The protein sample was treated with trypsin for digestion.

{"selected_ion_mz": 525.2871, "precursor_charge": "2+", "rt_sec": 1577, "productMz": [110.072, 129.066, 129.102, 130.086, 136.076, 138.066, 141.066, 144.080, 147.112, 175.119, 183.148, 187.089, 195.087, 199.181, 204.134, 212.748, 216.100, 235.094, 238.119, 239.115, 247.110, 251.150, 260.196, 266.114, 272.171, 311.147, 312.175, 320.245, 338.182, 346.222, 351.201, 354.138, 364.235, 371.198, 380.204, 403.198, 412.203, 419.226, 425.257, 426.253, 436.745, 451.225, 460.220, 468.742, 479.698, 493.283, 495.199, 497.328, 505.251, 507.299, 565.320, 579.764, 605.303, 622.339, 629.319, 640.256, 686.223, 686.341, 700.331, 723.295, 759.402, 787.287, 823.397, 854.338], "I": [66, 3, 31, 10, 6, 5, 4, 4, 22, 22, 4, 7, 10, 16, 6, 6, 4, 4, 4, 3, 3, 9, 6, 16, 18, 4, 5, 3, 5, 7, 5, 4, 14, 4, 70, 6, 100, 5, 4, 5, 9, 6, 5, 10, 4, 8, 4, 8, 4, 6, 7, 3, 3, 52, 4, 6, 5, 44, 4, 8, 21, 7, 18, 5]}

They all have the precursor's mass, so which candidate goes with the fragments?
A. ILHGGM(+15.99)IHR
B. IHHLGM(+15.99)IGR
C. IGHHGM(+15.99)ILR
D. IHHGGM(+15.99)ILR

ILHGGM(+15.99)IHR, candidate A.

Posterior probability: 99%
Peak assignments:
imm(H)	110.072
y1	175.119
int HG	195.087
a2	199.181
int LH	251.150
y2	312.175
b3-H2O	346.222
b3	364.235
y7-CH4SO(2+)	380.204
y7(2+)	412.203
y3	425.257
y8-CH4SO(2+)	436.745
y8(2+)	468.742
y5-CH4SO	565.320
y6-CH4SO	622.339
y5	629.319
y6	686.341
y7-CH4SO	759.402
y7	823.397